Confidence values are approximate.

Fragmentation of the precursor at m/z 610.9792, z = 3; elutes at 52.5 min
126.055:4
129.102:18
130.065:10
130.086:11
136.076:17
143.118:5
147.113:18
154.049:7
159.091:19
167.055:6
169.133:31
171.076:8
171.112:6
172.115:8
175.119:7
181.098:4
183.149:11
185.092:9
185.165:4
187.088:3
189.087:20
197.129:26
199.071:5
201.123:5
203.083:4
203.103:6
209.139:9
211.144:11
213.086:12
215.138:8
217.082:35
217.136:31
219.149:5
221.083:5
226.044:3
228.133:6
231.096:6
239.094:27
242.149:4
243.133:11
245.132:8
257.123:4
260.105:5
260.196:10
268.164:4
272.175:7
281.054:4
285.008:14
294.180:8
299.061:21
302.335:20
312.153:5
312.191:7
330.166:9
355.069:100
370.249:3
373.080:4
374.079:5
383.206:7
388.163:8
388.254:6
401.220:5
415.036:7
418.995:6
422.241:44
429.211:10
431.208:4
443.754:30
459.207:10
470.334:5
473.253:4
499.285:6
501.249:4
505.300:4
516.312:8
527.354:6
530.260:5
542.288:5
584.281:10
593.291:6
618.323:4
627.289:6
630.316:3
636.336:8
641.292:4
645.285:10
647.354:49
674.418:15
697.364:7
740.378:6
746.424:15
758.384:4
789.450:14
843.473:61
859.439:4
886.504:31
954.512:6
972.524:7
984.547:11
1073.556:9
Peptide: SELEWLTEPVMQQIK [almost certain, 99%]
Calculated mass: 1829.9233 Da | Mass error: -4.1 ppm | Backbone bonds with an ion: 13 of 14 | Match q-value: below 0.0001 | Neutral mass: 1829.916 Da
Fragment assignments: 843.473 (y7), 647.354 (y5), 422.241 (y7(2+)), 217.082 (b2), 189.087 (a2), 159.091 (Imm-W), 147.113 (y1), 129.102 (y1-H2O), 746.424 (y6), 130.086 (y1-NH3), 429.211 (internal LEW), 645.285 (b5), 584.281 (internal PVMQQ), 260.196 (y2), 459.207 (b4), 330.166 (b3), 1073.556 (y9), 388.163 (internal MQQ), 516.312 (y4), 383.206 (internal WLT-H2O), 972.524 (y8), 697.364 (internal PVMQQI), 499.285 (y4-NH3), 954.512 (y8-H2O), 388.254 (y3), 312.153 (b3-H2O), 530.260 (internal EWLT), 199.071 (b2-H2O), 401.220 (internal WLT), 501.249 (internal MQQI)

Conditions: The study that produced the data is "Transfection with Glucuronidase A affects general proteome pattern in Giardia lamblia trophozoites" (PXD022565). The sample was taken from Giardia duodenalis assemblage B. Experimental condition: strain: WBC6; material: trophozoites; genotype: wild type (untransfected); medium: modified TYI-S-33. Digestion was done with trypsin. Instrument: Q Exactive HF; fragmentation: HCD.